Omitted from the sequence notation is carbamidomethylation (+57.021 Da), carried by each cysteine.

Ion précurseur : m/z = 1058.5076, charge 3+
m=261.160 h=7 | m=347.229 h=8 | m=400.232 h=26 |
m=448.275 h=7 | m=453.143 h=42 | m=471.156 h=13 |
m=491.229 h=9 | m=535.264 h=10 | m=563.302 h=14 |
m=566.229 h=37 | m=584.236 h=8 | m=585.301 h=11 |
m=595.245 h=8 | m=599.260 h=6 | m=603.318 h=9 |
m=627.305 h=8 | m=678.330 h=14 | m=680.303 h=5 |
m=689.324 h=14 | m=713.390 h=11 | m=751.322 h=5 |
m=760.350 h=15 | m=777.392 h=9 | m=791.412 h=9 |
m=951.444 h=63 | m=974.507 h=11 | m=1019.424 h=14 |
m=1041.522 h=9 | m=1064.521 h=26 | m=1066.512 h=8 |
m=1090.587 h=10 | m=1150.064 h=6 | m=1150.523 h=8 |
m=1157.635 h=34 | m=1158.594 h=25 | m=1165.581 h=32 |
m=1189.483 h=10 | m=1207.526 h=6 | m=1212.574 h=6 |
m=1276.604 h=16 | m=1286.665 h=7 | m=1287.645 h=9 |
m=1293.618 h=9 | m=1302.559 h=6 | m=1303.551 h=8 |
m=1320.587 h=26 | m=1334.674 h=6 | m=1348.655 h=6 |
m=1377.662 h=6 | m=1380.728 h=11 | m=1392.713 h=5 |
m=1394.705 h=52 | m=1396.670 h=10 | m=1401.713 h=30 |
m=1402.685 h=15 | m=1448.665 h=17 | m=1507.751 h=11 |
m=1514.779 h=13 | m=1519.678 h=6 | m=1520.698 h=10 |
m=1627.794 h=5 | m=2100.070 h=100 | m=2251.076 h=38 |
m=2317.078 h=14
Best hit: GQFHEYQESTIGAAFLTQTLCLDDTTVK, probability 99%
Chemical formula: C139H213N35O48S
Intensity explained: 40%
Protein: small monomeric GTPase (rab5c, Q7ZVP2)
Organism: Danio rerio
Order not fixed by the main ion series: G1-E5, Y6-E8, S9-I11, G12-A13, T26-K28
Interpreted peaks: 347.229 y3; 448.275 y4; 563.302 y5; 595.245 b10-H2O²⁺; 599.260 b5; 678.330 y6; 680.303 b12-H2O²⁺; 689.324 y12-NH3²⁺; 760.350 b14²⁺; 791.412 y7; 951.444 y8; 1019.424 b8; 1064.521 y9; 1165.581 y10; 1189.483 b10-H2O; 1276.604 y11-NH3; 1293.618 y11; 1302.559 b11-H2O; 1303.551 b11-NH3; 1320.587 b11; 1377.662 y12-NH3; 1394.705 y12; 1448.665 b13; 1507.751 y13; 1519.678 b14

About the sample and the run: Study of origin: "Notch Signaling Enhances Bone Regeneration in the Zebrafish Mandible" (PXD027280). Taxon: Danio rerio. Sample details: material: regenerating mandible tissue. Digestion: trypsin. Data acquired on Q Exactive HF. Where isotope peaks gave a fragment's charge, it was converted to its singly charged m/z.